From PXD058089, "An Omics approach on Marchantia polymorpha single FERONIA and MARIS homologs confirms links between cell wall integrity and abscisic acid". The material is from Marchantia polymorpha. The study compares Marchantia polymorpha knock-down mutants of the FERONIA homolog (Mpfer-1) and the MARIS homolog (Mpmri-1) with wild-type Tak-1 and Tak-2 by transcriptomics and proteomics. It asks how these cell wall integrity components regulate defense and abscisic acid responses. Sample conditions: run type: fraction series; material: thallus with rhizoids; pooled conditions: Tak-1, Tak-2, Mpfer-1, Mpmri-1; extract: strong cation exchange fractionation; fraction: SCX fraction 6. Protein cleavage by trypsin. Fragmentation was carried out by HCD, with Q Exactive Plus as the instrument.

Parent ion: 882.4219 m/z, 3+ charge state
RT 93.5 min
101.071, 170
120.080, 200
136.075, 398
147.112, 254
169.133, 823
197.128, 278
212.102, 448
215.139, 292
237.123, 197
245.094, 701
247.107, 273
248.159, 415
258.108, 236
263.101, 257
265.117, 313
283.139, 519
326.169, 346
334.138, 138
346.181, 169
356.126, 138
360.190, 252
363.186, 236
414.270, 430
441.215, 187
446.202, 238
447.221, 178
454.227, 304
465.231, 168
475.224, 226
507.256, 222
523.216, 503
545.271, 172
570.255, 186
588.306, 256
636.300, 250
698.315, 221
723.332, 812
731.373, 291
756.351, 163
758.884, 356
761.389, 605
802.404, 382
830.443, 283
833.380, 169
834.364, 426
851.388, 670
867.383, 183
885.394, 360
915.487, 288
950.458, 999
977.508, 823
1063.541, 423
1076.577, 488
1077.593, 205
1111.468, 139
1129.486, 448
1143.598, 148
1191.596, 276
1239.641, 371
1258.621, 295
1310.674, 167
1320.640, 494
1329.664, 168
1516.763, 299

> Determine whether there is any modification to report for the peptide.
Yes. Mods: oxidation on M9 and carbamidomethylation on C19.

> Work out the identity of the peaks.
* 147.11 = y1
* 248.16 = y2
* 363.19 = y3
* 523.22 = y4
* 636.30 = y5
* 723.33 = y6
* 851.39 = y7
* 950.46 = y8
* 1063.54 = y9
* 1191.60 = y10
* 1320.64 = y11
* 1516.76 = y13
* 758.88 = y13^2+
* 265.12 = b2
* 465.23 = b4
* 756.35 = b6
* 885.39 = b7
* 1129.49 = b9
* 833.38 = y7-18
* 834.36 = y7-17
* 247.11 = b2-18
* 360.19 = b3-18
* 447.22 = b4-18
* 867.38 = b7-18
* 1111.47 = b9-18
* 237.12 = a2
* 169.13 = internal PV-28
* 197.13 = internal PV
* 215.14 = internal TL
* 245.09 = internal PM[+15.9949]
* 258.11 = internal QE
* 326.17 = internal PVE
* 441.22 = internal PM[+15.9949]PV
* 454.23 = internal PVEQ
* 570.26 = internal PM[+15.9949]PVE
* 698.32 = internal PM[+15.9949]PVEQ
* 101.07 = immonium Q
* 136.08 = immonium Y

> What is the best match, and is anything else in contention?
YTLSYQEPM[+15.9949]PVEQLVQSLC[+57.0215]DTK
Estimated confidence: 99%
Probably mixed in: FDATADDLIDVIEGNR (2+), giving b2 263.10, b3 334.14, y3 346.18, y4 475.22, y5 588.31, y7 802.40, y8 915.49, y10 1143.60, y11 1258.62, y12 1329.66